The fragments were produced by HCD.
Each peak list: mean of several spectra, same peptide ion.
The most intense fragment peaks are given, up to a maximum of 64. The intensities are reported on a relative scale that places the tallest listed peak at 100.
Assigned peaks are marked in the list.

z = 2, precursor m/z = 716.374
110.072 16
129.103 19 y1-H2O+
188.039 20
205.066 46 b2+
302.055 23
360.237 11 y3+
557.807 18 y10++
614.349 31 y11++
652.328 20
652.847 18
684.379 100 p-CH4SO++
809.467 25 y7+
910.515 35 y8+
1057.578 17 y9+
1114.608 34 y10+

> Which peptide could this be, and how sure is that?
GM[Oxidation]LGFTGTYKGRK (0.99)